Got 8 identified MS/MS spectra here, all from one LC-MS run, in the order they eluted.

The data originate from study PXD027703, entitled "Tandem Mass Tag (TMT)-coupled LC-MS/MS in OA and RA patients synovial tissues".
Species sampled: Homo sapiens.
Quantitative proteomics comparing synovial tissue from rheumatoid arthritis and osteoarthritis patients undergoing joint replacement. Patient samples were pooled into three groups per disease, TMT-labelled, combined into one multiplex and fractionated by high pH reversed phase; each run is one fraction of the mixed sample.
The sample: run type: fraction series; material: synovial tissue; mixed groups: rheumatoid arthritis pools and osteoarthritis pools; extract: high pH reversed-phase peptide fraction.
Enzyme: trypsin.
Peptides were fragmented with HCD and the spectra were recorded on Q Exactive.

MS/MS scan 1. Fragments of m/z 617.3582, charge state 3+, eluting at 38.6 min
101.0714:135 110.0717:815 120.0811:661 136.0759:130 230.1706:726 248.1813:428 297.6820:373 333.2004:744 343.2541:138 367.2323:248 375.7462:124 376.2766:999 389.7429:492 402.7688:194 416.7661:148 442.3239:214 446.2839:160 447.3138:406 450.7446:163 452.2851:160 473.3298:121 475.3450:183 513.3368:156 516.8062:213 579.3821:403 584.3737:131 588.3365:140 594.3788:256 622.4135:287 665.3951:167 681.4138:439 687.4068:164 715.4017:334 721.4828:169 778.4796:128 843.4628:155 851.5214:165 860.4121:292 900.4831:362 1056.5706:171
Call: [+229.1629]-TGPMVQGVGISFAK[+229.1629] (prob. 0.99)
Theoretical neutral mass: 1849.0537 Da
Precursor mass error: -0.5 ppm
Neutral mass: 1849.053 Da
Peak labels:
101.0714 135 Q immonium
110.0717 815 n/a
120.0811 661 F immonium
136.0759 130 n/a
230.1706 726 intact tag
248.1813 428 n/a
297.6820 373 n/a
333.2004 744 n/a
343.2541 138 n/a
367.2323 248 n/a
375.7462 124 n/a
376.2766 999 y1
389.7429 492 n/a
402.7688 194 n/a
416.7661 148 n/a
442.3239 214 n/a
446.2839 160 n/a
447.3138 406 y2
450.7446 163 n/a
452.2851 160 n/a
473.3298 121 n/a
475.3450 183 n/a
513.3368 156 n/a
516.8062 213 n/a
579.3821 403 n/a
584.3737 131 n/a
588.3365 140 n/a
594.3788 256 y3
622.4135 287 n/a
665.3951 167 n/a
681.4138 439 y4
687.4068 164 a5
715.4017 334 b5
721.4828 169 n/a
778.4796 128 n/a
843.4628 155 b6
851.5214 165 y6
860.4121 292 n/a
900.4831 362 b7
1056.5706 171 b9

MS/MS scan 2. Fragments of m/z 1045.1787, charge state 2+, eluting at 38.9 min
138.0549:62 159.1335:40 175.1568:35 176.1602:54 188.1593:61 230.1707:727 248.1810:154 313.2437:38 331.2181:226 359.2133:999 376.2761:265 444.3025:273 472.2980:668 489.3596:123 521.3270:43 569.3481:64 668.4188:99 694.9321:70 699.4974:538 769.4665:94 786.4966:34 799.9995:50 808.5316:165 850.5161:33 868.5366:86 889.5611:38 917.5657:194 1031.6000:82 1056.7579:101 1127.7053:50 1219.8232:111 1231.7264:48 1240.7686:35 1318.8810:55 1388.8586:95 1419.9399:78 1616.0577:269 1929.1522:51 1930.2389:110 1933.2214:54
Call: [+229.1629]-EIPVTVYK[+229.1629]PIIK[+229.1629] picked at isotope +2 (prob. 0.99)
Theoretical neutral mass: 2086.3374 Da
Neutral mass: 2088.343 Da (M+2 peak)
Peak labels:
138.0549 62 n/a
159.1335 40 n/a
175.1568 35 n/a
176.1602 54 n/a
188.1593 61 n/a
230.1707 727 intact tag
248.1810 154 n/a
313.2437 38 n/a
331.2181 226 a1
359.2133 999 b1
376.2761 265 y1
444.3025 273 a2
472.2980 668 b2
489.3596 123 y2
521.3270 43 int(YK[+229.1629])
569.3481 64 b3
668.4188 99 b4
694.9321 70 b8 2+
699.4974 538 y4
769.4665 94 b5
786.4966 34 n/a
799.9995 50 b10 2+
808.5316 165 y10 2+
850.5161 33 n/a
868.5366 86 b6
889.5611 38 n/a
917.5657 194 int(PVTVYK[+229.1629])
1031.6000 82 b7
1056.7579 101 y5
1127.7053 50 n/a
1219.8232 111 y6
1231.7264 48 n/a
1240.7686 35 n/a
1318.8810 55 y7
1388.8586 95 b8
1419.9399 78 y8
1616.0577 269 y10
1929.1522 51 n/a
1930.2389 110 n/a
1933.2214 54 n/a

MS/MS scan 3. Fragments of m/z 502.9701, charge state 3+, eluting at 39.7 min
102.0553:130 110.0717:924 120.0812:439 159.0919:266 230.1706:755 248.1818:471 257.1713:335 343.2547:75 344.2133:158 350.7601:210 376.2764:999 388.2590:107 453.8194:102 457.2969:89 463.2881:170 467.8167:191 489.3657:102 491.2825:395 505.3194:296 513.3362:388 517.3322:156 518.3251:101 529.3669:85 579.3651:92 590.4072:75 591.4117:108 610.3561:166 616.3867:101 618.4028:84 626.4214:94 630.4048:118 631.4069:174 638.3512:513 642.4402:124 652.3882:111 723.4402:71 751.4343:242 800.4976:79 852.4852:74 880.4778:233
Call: [+229.1629]-GGFFLEIHK[+229.1629] picked at isotope +1 (prob. 0.99)
Theoretical neutral mass: 1504.8808 Da
Neutral mass: 1505.888 Da (M+1 peak)
Peak labels:
102.0553 130 E immonium
110.0717 924 H immonium
120.0812 439 F immonium
159.0919 266 n/a
230.1706 755 intact tag
248.1818 471 n/a
257.1713 335 y2 2+
343.2547 75 n/a
344.2133 158 b2
350.7601 210 n/a
376.2764 999 y1
388.2590 107 n/a
453.8194 102 n/a
457.2969 89 n/a
463.2881 170 a3
467.8167 191 n/a
489.3657 102 n/a
491.2825 395 b3
505.3194 296 n/a
513.3362 388 y2
517.3322 156 n/a
518.3251 101 n/a
529.3669 85 n/a
579.3651 92 n/a
590.4072 75 n/a
591.4117 108 n/a
610.3561 166 y8 2+
616.3867 101 n/a
618.4028 84 n/a
626.4214 94 y3
630.4048 118 n/a
631.4069 174 n/a
638.3512 513 b4
642.4402 124 n/a
652.3882 111 n/a
723.4402 71 a5
751.4343 242 b5
800.4976 79 n/a
852.4852 74 a6
880.4778 233 b6

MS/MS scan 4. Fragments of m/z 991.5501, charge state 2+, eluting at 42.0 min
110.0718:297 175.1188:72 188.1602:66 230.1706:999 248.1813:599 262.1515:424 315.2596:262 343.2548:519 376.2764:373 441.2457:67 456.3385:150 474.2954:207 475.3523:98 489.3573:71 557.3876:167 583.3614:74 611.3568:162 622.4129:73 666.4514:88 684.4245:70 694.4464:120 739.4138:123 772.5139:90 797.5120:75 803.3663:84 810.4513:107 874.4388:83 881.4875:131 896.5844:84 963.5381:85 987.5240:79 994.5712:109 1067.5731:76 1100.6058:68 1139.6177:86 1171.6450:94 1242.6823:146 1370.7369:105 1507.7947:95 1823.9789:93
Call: [+229.1629]-LMHQAALLGQALQDSR picked at isotope +1 (prob. 0.99)
Theoretical neutral mass: 1980.0778 Da
Neutral mass: 1981.086 Da (M+1 peak)
Peak labels:
110.0718 297 H immonium
175.1188 72 y1
188.1602 66 n/a
230.1706 999 intact tag
248.1813 599 n/a
262.1515 424 y2
315.2596 262 a1
343.2548 519 b1
376.2764 373 n/a
441.2457 67 int(QALQ)
456.3385 150 n/a
474.2954 207 b2
475.3523 98 n/a
489.3573 71 n/a
557.3876 167 n/a
583.3614 74 a3
611.3568 162 b3
622.4129 73 n/a
666.4514 88 n/a
684.4245 70 n/a
694.4464 120 n/a
739.4138 123 b4
772.5139 90 n/a
797.5120 75 n/a
803.3663 84 n/a
810.4513 107 b5
874.4388 83 y8
881.4875 131 b6
896.5844 84 n/a
963.5381 85 n/a
987.5240 79 y9
994.5712 109 b7
1067.5731 76 n/a
1100.6058 68 y10
1139.6177 86 n/a
1171.6450 94 y11
1242.6823 146 y12
1370.7369 105 y13
1507.7947 95 y14
1823.9789 93 n/a

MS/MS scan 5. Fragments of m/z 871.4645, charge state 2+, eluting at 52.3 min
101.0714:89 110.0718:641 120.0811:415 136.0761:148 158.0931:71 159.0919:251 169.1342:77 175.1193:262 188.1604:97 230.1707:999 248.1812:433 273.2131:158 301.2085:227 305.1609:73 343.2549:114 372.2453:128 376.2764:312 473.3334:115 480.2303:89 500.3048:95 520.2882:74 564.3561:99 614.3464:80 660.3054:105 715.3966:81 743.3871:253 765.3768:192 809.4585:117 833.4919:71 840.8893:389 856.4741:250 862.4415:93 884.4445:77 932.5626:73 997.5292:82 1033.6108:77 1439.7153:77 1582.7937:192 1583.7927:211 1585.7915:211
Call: [+229.1629]-AAQNEIWQTFFR picked at isotope +2 (prob. 0.99)
Theoretical neutral mass: 1738.8994 Da
Neutral mass: 1740.914 Da (M+2 peak)
Peak labels:
101.0714 89 Q immonium
110.0718 641 n/a
120.0811 415 F immonium
136.0761 148 n/a
158.0931 71 y1-NH3
159.0919 251 W immonium
169.1342 77 n/a
175.1193 262 y1
188.1604 97 n/a
230.1707 999 intact tag
248.1812 433 n/a
273.2131 158 a1
301.2085 227 b1
305.1609 73 y2-NH3
343.2549 114 n/a
372.2453 128 b2
376.2764 312 n/a
473.3334 115 n/a
480.2303 89 n/a
500.3048 95 b3
520.2882 74 n/a
564.3561 99 n/a
614.3464 80 b4
660.3054 105 n/a
715.3966 81 a5
743.3871 253 b5
765.3768 192 n/a
809.4585 117 n/a
833.4919 71 n/a
840.8893 389 n/a
856.4741 250 b6
862.4415 93 n/a
884.4445 77 y6
932.5626 73 n/a
997.5292 82 y7
1033.6108 77 n/a
1439.7153 77 y11
1582.7937 192 n/a
1583.7927 211 n/a
1585.7915 211 n/a

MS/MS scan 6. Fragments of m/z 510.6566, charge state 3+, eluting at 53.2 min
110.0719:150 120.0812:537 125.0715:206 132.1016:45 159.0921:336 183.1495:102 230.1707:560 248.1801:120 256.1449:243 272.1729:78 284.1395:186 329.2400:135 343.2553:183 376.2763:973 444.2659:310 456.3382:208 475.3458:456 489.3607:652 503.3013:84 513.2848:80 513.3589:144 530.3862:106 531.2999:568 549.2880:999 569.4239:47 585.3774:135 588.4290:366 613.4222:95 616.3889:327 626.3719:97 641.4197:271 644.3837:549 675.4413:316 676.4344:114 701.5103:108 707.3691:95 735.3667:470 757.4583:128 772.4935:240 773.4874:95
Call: [+229.1629]-VDSLIPWIK[+229.1629] picked at isotope +1 (prob. 0.99)
Theoretical neutral mass: 1527.9430 Da
Neutral mass: 1528.948 Da (M+1 peak)
Peak labels:
110.0719 150 n/a
120.0812 537 n/a
125.0715 206 n/a
132.1016 45 n/a
159.0921 336 W immonium
183.1495 102 n/a
230.1707 560 intact tag
248.1801 120 n/a
256.1449 243 int(PW-CO)
272.1729 78 n/a
284.1395 186 int(PW)
329.2400 135 b1
343.2553 183 n/a
376.2763 973 y1
444.2659 310 b2
456.3382 208 n/a
475.3458 456 n/a
489.3607 652 y2
503.3013 84 a3
513.2848 80 b3-H2O
513.3589 144 n/a
530.3862 106 n/a
531.2999 568 b3
549.2880 999 n/a
569.4239 47 n/a
585.3774 135 n/a
588.4290 366 n/a
613.4222 95 n/a
616.3889 327 a4
626.3719 97 b4-H2O
641.4197 271 n/a
644.3837 549 b4
675.4413 316 y3
676.4344 114 n/a
701.5103 108 n/a
707.3691 95 n/a
735.3667 470 n/a
757.4583 128 n/a
772.4935 240 y4
773.4874 95 n/a

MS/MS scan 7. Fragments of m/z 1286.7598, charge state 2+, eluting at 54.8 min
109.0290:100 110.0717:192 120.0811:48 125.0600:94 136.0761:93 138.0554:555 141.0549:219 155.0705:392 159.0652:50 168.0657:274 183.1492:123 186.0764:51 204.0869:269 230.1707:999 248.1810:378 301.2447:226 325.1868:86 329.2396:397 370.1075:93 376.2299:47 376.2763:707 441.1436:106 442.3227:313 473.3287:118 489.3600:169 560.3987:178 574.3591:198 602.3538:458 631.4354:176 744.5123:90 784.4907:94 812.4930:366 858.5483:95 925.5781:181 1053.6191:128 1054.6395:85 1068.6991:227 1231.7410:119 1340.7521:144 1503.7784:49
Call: [+229.1629]-VLC[+57.0215]PIIQTADYPINLAAIK[+229.1629] picked at isotope +1 (prob. 0.99)
Theoretical neutral mass: 2570.4912 Da
Neutral mass: 2571.505 Da (M+1 peak)
Peak labels:
109.0290 100 n/a
110.0717 192 n/a
120.0811 48 n/a
125.0600 94 n/a
136.0761 93 Y immonium
138.0554 555 n/a
141.0549 219 n/a
155.0705 392 n/a
159.0652 50 n/a
168.0657 274 n/a
183.1492 123 n/a
186.0764 51 n/a
204.0869 269 n/a
230.1707 999 intact tag
248.1810 378 n/a
301.2447 226 a1
325.1868 86 int(PIN)
329.2396 397 b1
370.1075 93 n/a
376.2299 47 n/a
376.2763 707 y1
441.1436 106 n/a
442.3227 313 b2
473.3287 118 n/a
489.3600 169 y2
560.3987 178 y3
574.3591 198 a3
602.3538 458 b3
631.4354 176 y4
744.5123 90 y5
784.4907 94 a5
812.4930 366 b5
858.5483 95 n/a
925.5781 181 b6
1053.6191 128 b7
1054.6395 85 n/a
1068.6991 227 y8
1231.7410 119 n/a
1340.7521 144 b10
1503.7784 49 n/a

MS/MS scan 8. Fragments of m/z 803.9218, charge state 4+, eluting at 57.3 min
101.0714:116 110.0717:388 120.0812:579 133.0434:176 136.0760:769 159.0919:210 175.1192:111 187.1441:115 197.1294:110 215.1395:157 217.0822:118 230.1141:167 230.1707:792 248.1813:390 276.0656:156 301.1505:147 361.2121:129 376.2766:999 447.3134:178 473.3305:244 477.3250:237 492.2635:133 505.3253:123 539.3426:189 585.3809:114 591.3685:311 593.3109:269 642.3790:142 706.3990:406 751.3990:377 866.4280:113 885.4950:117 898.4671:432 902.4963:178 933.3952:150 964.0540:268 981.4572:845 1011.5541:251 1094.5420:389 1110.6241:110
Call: [+229.1629]-FDTLC[+57.0215]DLYDTLTITQAVIFC[+57.0215]NTK[+229.1629] picked at isotope +2 (prob. 0.98)
Theoretical neutral mass: 3209.6394 Da
Neutral mass: 3211.658 Da (M+2 peak)
Peak labels:
101.0714 116 Q immonium
110.0717 388 n/a
120.0812 579 F immonium
133.0434 176 C(cam) immonium
136.0760 769 Y immonium
159.0919 210 n/a
175.1192 111 n/a
187.1441 115 int(TL-CO)
197.1294 110 int(TL-H2O)
215.1395 157 int(TL)
217.0822 118 int(DT)
230.1141 167 int(TQ)
230.1707 792 intact tag
248.1813 390 n/a
276.0656 156 int(C[+57.0215]D)
301.1505 147 int(TQA)
361.2121 129 n/a
376.2766 999 y1
447.3134 178 n/a
473.3305 244 n/a
477.3250 237 y2
492.2635 133 b2
505.3253 123 n/a
539.3426 189 n/a
585.3809 114 n/a
591.3685 311 y3
593.3109 269 b3
642.3790 142 n/a
706.3990 406 b4
751.3990 377 y4
866.4280 113 b5
885.4950 117 n/a
898.4671 432 y5
902.4963 178 n/a
933.3952 150 n/a
964.0540 268 n/a
981.4572 845 b6
1011.5541 251 y6
1094.5420 389 b7
1110.6241 110 y7